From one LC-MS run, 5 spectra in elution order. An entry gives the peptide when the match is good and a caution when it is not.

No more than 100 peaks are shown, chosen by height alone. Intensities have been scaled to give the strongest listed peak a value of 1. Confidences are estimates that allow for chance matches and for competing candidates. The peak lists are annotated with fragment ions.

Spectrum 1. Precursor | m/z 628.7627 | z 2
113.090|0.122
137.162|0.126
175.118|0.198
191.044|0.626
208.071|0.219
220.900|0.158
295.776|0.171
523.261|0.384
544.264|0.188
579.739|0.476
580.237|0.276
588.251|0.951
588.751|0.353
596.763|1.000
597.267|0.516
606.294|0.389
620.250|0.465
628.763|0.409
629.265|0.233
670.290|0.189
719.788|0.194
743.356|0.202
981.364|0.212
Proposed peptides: not identified

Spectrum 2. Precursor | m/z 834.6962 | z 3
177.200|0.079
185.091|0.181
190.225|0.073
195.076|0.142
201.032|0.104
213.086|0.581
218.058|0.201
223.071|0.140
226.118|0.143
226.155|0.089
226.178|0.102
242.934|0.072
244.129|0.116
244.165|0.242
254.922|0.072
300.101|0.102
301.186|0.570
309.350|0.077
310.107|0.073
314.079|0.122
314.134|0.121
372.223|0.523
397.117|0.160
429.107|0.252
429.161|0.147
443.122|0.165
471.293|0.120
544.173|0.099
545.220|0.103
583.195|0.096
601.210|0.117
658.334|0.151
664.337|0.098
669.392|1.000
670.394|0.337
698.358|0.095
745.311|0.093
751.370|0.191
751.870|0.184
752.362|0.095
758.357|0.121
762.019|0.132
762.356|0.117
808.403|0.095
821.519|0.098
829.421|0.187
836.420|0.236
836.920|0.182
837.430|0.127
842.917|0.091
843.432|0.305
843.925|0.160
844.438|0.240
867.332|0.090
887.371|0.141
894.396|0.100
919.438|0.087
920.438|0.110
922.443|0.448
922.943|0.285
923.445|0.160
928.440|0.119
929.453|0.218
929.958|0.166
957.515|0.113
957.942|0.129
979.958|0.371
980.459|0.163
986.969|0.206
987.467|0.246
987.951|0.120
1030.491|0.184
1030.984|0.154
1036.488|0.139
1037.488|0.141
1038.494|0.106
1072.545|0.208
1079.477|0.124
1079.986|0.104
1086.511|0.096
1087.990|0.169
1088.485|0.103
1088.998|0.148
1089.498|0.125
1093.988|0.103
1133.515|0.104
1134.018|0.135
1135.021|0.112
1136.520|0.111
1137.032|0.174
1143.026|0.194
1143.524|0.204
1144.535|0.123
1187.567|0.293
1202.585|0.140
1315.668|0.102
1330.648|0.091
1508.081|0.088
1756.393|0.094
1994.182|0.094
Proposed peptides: no confident match

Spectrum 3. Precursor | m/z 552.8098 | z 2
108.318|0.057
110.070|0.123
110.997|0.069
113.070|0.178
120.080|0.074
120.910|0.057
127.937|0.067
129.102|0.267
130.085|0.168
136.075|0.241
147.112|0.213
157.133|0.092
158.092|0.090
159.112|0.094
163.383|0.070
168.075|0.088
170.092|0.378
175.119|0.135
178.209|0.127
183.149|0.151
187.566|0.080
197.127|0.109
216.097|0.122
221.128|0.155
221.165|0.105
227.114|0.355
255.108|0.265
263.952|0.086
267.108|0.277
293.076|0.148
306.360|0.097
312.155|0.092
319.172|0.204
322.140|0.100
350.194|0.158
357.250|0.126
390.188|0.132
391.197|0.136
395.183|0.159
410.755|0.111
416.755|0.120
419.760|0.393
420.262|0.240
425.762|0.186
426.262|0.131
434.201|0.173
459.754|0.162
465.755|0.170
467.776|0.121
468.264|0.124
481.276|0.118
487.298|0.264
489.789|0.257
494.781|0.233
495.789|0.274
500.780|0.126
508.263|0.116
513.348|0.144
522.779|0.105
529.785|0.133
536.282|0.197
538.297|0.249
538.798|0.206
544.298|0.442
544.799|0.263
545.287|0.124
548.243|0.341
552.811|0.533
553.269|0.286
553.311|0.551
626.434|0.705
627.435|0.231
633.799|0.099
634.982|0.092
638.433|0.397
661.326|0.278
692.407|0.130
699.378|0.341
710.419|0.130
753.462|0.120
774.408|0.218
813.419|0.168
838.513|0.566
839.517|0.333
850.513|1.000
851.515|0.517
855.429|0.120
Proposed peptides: unknown

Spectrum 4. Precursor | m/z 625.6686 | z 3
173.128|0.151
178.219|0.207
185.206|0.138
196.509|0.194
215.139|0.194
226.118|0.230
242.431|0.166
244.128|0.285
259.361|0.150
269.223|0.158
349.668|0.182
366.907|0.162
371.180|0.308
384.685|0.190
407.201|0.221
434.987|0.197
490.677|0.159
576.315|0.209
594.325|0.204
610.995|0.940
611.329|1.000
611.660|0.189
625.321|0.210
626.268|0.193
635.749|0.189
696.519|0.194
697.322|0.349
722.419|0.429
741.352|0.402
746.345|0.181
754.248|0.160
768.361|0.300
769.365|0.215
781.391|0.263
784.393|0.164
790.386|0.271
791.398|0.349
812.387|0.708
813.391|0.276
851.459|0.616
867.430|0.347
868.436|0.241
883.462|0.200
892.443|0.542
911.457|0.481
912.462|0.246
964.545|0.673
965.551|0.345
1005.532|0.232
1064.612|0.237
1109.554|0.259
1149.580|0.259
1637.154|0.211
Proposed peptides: no confident match

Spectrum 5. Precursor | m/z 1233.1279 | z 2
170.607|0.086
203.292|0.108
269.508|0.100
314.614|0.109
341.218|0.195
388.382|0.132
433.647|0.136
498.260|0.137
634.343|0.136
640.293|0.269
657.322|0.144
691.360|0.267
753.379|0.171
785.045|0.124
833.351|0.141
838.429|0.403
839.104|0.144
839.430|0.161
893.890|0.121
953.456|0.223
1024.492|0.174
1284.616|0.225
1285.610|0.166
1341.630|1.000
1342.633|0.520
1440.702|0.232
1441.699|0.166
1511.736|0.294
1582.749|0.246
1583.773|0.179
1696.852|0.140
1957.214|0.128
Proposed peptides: unassigned

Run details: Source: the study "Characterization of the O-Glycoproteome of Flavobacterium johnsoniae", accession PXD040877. organism=Flavobacterium johnsoniae UW101. The digesting enzyme was trypsin. The spectra were recorded on Orbitrap Fusion Lumos.